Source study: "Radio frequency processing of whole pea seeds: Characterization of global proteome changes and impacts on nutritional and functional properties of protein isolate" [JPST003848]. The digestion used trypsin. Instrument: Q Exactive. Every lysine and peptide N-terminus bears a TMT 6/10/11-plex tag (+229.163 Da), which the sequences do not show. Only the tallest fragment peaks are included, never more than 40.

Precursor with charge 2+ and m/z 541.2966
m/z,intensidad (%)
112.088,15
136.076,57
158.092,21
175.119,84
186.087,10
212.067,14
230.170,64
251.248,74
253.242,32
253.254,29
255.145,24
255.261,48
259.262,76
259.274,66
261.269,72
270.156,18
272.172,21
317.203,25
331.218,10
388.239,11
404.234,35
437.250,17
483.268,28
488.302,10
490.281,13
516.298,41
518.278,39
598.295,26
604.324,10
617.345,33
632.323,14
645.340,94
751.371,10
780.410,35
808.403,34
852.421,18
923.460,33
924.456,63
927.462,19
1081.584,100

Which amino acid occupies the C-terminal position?
R, arginine.

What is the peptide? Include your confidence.
TGQEYVR
Match confidence: high

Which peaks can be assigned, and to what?
112.088 [Imm-R-NH3]; 136.076 [Imm-Y]; 158.092 [y1-NH3]; 175.119 [y1]; 230.170 [whole tag]; 331.218 [b1]; 388.239 [b2]; 437.250 [y3]; 488.302 [a3]; 516.298 [b3]; 617.345 [a4]; 645.340 [b4]; 751.371 [y6]; 780.410 [a5]; 808.403 [b5]; 1081.584 [prec]

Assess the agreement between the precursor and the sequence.
+1.8 ppm, based on a calculated m/z of 541.2956.

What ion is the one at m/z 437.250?
It is y3 at m/z 437.250: the last 3 residues (YVR), charge 1+.

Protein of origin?
Dehydrin DHN1 (DHN1, P28639, Pisum sativum), residues 161 to 167; it is shared, with other genes numbering 4.